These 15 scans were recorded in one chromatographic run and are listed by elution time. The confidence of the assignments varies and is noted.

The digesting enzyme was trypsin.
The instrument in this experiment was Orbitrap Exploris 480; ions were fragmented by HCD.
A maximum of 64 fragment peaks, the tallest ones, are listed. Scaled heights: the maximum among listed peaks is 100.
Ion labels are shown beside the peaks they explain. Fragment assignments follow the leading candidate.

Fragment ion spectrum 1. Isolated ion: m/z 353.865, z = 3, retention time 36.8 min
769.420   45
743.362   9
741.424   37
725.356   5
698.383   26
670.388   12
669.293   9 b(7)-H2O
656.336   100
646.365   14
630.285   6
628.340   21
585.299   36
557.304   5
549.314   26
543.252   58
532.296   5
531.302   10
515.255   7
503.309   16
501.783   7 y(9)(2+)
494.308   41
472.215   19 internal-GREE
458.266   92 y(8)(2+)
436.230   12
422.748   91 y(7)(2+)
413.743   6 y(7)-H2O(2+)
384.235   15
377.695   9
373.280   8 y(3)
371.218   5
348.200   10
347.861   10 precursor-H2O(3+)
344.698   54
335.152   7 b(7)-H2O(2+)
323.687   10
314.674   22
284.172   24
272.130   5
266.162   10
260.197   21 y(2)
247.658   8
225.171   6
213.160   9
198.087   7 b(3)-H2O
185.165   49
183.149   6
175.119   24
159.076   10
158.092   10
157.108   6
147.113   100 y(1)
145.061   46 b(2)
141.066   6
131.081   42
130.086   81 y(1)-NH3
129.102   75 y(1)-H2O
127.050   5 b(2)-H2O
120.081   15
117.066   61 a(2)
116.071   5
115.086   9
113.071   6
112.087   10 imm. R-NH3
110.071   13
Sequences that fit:
- GSAGREELIK (very high, 99%)
Formula: C44H78N14O16
Share of listed intensity explained: 43%
Bond coverage: 6 of 9
Peptide ends: one end was not made by the enzyme

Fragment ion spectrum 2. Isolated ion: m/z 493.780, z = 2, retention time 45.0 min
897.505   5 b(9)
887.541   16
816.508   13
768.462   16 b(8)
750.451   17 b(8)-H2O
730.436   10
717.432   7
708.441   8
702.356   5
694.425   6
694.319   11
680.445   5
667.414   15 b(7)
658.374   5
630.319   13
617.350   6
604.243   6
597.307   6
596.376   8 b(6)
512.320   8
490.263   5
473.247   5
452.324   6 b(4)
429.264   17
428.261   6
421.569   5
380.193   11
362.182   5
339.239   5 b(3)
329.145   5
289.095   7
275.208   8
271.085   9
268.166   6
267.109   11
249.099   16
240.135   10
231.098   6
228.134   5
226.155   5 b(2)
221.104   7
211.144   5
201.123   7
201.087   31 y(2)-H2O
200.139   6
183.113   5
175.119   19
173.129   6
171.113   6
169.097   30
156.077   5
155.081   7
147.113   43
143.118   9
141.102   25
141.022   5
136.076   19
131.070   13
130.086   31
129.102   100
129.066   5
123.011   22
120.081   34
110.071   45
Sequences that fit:
- KPLIGSATEA (high, 90%)
Formula: C43H75N11O15
Share of listed intensity explained: 13%
Bond coverage: 7 of 9
Peptide ends: one end was not made by the enzyme

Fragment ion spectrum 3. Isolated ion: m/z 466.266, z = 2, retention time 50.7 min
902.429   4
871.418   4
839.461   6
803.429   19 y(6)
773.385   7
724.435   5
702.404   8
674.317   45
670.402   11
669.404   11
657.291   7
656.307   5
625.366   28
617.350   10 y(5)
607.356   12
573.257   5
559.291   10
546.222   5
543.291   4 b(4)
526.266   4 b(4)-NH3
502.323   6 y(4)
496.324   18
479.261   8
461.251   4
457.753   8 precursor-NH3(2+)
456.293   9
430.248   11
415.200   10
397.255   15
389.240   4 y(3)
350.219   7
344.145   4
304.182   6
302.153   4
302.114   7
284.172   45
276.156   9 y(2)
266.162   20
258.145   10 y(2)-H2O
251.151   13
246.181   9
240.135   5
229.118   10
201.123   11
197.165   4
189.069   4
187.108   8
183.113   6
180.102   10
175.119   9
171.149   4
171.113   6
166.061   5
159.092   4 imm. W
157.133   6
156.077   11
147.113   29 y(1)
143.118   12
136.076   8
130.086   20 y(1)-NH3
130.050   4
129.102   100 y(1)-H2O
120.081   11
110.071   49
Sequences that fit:
- KWDLIEK (very high, 99%)
Formula: C44H70N10O12
Share of listed intensity explained: 30%
Bond coverage: 6 of 6
Peptide ends: one end was not made by the enzyme

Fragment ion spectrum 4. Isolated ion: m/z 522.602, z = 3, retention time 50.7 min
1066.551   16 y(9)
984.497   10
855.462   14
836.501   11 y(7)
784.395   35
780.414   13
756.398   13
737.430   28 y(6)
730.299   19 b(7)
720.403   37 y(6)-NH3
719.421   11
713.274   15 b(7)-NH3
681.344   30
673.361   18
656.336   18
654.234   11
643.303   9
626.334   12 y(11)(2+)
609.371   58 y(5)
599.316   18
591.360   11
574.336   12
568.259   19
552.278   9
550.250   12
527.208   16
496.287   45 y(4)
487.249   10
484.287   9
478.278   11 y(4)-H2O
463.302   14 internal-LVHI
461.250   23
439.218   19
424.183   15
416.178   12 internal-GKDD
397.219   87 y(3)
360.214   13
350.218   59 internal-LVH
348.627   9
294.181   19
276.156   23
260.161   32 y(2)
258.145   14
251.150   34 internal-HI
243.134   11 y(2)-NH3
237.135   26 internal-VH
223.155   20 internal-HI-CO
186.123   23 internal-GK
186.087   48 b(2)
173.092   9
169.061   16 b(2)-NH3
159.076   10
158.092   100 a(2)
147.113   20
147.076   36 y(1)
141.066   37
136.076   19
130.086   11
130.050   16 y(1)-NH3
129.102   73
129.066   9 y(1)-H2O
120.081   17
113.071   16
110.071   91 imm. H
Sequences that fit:
- NAEGKDDVQLVHIQ (very high, 99%)
Formula: C66H108N20O24
Share of listed intensity explained: 58%
Bond coverage: 10 of 13
Peptide ends: one end was not made by the enzyme

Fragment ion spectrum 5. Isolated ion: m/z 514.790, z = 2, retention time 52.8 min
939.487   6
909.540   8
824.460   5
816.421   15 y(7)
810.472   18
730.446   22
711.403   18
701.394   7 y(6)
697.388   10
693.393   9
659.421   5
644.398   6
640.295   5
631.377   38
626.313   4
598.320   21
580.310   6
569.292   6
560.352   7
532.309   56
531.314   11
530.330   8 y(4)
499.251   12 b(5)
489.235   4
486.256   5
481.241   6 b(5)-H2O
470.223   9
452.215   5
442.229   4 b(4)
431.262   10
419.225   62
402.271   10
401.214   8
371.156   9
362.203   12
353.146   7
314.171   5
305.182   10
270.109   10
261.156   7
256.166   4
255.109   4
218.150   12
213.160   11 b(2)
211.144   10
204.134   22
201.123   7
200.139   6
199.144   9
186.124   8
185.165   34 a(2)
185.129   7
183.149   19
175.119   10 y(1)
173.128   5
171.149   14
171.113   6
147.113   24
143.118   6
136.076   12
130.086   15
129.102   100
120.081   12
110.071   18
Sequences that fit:
- VLDNGELLR (moderate, 70%)

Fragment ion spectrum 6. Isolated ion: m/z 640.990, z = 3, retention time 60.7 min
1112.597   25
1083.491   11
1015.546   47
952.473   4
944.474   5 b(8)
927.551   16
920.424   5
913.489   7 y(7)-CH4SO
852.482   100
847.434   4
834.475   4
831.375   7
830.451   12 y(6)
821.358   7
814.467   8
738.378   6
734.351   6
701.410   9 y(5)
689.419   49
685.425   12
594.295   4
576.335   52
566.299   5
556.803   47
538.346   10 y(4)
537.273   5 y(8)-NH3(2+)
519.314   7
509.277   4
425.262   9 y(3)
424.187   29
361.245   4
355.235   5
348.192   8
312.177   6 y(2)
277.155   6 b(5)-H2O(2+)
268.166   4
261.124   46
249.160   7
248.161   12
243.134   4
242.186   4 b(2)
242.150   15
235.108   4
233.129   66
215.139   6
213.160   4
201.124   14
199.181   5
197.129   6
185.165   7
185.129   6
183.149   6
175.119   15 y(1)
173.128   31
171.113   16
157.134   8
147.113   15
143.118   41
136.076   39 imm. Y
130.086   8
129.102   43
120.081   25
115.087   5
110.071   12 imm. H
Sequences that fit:
- KIVDDMELM[Oxidation]EYLIHR (high, 85%)
Formula: C84H137N21O26S2
Share of listed intensity explained: 14%
Bond coverage: 8 of 14
Peptide ends: one end was not made by the enzyme

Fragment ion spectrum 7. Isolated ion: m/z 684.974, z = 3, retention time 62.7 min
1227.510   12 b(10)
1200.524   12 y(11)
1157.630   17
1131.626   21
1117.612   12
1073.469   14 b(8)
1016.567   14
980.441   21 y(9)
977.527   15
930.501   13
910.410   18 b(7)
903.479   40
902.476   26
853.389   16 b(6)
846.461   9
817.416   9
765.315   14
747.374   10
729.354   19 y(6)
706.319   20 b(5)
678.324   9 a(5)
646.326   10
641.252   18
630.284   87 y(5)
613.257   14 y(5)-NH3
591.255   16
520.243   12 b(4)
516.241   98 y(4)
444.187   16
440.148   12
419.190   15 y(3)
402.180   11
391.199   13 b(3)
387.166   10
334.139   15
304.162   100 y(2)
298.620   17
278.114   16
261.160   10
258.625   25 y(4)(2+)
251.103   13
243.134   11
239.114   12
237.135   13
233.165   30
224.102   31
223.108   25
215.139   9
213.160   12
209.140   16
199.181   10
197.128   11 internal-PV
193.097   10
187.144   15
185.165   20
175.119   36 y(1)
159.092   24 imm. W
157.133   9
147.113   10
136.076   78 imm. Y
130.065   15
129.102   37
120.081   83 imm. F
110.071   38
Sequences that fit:
- KFDEWFGYN[Ammonia-loss]GPVNPDER (moderate, 70%)

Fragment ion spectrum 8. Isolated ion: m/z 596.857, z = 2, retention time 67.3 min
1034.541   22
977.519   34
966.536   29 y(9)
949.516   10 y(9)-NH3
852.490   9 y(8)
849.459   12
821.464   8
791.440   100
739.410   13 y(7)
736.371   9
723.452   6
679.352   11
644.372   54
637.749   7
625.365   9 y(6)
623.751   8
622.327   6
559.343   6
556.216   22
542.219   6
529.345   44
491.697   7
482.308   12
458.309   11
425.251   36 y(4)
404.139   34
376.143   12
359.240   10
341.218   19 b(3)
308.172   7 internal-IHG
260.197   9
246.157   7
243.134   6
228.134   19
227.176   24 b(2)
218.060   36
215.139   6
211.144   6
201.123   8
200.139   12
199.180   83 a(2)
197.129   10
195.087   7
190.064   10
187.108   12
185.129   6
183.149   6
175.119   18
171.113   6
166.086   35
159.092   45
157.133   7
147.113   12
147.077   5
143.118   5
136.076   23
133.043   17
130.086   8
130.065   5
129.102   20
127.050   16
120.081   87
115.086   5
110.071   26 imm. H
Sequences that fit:
- IINLNSIHGLV (very high, 99%)
Formula: C54H93N15O15
Share of listed intensity explained: 22%
Bond coverage: 5 of 10
Peptide ends: one end was not made by the enzyme

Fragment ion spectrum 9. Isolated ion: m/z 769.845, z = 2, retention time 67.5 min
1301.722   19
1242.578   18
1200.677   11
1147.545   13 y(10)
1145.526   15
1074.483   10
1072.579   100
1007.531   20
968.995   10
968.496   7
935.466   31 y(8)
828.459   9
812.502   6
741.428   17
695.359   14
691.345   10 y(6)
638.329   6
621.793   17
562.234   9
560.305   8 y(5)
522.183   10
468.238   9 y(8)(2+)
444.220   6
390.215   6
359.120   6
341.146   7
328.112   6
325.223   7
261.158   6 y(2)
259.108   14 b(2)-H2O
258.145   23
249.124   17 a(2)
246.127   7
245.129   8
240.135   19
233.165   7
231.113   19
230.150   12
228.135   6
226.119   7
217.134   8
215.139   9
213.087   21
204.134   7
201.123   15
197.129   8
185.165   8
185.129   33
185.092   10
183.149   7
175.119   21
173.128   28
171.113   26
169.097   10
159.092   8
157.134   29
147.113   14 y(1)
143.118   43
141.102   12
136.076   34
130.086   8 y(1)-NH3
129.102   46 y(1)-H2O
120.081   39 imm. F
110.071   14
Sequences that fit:
- EFDPDPFMADLNK (high, 90%)
Formula: C69H99N15O23S
Share of listed intensity explained: 21%
Bond coverage: 6 of 12
Peptide ends: one end was not made by the enzyme

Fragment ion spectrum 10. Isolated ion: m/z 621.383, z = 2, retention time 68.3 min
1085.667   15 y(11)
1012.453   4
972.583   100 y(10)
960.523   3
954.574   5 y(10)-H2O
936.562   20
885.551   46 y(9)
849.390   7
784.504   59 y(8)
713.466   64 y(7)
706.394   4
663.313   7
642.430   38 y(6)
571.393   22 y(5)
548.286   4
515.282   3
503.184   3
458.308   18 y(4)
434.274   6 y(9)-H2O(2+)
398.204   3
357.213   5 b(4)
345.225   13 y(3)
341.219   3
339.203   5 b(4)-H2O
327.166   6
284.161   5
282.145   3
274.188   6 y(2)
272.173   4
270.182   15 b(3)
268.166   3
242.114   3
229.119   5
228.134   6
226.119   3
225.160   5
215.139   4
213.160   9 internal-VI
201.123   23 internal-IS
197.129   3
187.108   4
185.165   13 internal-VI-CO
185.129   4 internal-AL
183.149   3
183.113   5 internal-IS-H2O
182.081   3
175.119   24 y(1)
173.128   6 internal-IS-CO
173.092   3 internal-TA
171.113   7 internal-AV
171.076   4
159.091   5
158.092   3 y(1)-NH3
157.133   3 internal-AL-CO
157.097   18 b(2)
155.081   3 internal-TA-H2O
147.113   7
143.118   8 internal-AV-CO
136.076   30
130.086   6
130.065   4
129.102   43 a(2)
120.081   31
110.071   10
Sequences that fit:
- GVISTAAALIAVR (very high, 99%)
Formula: C55H100N16O16
Share of listed intensity explained: 73%
Bond coverage: 11 of 12
Peptide ends: one end was not made by the enzyme

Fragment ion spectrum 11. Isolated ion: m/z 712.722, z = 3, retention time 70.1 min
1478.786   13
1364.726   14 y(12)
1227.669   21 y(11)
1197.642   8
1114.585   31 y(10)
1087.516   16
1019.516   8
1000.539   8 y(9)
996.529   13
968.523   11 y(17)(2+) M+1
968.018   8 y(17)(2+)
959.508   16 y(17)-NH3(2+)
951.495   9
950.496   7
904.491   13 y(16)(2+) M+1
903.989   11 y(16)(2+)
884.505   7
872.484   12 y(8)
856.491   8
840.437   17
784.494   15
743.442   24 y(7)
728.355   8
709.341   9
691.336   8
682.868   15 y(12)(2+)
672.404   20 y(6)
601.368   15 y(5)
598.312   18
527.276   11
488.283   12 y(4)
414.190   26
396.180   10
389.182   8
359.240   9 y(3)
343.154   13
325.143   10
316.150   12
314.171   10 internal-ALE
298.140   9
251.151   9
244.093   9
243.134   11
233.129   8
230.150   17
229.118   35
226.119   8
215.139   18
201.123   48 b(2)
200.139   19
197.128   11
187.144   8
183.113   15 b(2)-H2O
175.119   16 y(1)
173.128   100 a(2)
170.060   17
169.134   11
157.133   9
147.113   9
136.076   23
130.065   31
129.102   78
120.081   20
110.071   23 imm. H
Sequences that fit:
- SLQDTILHINQEAALEIAR picked at isotope +1 (very high, 99%)
Formula: C92H155N27O31
Share of listed intensity explained: 42%
Bond coverage: 13 of 18

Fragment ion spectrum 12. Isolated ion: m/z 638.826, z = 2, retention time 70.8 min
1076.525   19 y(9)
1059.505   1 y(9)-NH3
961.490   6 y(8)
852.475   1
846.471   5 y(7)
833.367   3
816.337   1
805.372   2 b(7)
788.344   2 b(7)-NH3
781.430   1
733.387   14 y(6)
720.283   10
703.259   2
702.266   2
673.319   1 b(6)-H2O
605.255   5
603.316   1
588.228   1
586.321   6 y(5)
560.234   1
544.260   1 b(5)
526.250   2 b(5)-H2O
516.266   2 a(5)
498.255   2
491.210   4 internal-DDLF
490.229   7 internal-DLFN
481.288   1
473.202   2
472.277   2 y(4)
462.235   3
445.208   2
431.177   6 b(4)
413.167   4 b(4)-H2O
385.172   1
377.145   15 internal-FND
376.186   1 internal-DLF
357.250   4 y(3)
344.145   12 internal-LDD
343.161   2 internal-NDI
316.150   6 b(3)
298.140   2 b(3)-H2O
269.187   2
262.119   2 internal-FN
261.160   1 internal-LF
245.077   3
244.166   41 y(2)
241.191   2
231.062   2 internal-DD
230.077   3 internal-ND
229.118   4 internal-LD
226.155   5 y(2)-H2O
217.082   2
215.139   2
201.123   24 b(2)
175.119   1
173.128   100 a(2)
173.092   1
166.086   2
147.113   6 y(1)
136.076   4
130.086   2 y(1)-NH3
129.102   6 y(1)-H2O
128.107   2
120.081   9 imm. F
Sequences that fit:
- SLDDLFNDIPK (very high, 99%)
Formula: C57H89N13O20
Share of listed intensity explained: 84%
Bond coverage: 9 of 10
Peptide ends: one end was not made by the enzyme

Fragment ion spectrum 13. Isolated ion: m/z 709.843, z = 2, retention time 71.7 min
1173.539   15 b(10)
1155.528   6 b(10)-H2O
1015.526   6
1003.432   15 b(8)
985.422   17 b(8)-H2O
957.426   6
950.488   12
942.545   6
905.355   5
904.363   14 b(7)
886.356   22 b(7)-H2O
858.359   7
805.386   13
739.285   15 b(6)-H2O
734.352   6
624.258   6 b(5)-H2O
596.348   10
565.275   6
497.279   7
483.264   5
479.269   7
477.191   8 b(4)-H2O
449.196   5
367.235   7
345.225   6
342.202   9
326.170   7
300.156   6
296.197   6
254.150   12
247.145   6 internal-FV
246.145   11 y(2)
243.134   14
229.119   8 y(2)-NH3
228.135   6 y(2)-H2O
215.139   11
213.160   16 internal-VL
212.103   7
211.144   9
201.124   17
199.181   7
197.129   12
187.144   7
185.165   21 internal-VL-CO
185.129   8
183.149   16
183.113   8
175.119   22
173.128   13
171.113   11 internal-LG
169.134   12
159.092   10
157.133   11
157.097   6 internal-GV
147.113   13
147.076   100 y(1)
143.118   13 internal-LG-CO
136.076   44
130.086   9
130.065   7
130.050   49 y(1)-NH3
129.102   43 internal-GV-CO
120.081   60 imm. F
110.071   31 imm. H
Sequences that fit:
- EPMHFDFVLGVQ (high, 85%)
Formula: C66H95N15O18S
Share of listed intensity explained: 55%
Bond coverage: 4 of 11
Peptide ends: one end was not made by the enzyme

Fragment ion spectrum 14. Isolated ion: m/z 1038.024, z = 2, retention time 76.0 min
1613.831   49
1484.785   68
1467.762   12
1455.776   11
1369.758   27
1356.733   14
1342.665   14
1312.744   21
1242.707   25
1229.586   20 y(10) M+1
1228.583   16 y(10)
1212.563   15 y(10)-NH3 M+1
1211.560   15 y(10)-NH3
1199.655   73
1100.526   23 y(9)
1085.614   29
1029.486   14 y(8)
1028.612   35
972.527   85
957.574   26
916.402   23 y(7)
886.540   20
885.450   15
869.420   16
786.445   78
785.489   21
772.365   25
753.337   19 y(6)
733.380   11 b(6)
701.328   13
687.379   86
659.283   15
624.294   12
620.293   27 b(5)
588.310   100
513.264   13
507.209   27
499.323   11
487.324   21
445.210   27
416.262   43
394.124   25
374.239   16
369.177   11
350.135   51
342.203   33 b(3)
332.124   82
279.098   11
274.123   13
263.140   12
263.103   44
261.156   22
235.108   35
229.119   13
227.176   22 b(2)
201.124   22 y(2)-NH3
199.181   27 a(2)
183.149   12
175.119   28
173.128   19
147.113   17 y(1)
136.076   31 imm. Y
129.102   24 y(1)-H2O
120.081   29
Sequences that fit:
- LLDYDLIQAIYNYEEAK picked at isotope +1 (very high, 99%)
Formula: C96H144N20O31
Share of listed intensity explained: 20%
Bond coverage: 10 of 16
Probable co-eluting peptide: DFSIENGINLWVVGDQIR, charge 2, m/z 1038.03; its peaks: 175.119 is y(1), 263.103 is b(2), 350.135 is b(3), 416.262 is y(3), 588.310 is y(5), 687.379 is y(6), 786.445 is y(7), 972.527 is y(8), 1085.614 is y(9), 1199.655 is y(10), 1312.744 is y(11), 1369.758 is y(12)

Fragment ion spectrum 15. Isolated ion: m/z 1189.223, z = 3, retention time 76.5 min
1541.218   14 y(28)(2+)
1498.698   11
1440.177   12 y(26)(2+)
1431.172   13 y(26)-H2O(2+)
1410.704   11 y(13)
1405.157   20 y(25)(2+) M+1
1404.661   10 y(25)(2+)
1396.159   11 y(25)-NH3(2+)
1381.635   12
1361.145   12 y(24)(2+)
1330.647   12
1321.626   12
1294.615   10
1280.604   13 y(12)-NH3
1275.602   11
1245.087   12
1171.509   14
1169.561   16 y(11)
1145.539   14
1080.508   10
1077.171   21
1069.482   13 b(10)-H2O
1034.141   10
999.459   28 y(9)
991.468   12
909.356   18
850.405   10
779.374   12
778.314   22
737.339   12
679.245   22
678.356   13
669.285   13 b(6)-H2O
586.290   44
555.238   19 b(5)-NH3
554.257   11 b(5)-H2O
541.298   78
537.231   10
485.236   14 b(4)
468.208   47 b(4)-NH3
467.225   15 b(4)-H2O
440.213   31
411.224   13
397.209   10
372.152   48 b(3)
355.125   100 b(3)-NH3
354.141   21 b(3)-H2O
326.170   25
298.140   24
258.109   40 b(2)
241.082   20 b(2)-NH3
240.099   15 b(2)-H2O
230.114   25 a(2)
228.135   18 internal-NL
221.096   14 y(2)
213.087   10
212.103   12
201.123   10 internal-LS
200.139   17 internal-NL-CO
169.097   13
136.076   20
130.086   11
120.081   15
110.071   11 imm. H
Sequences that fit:
- QENLSDASLEEC[Carbamidomethyl]ETALDHLIQGIHGLDEQVMA (high, 90%)
Formula: C148H237N41O57S2
Share of listed intensity explained: 52%
Bond coverage: 10 of 31
Peptide ends: one end was not made by the enzyme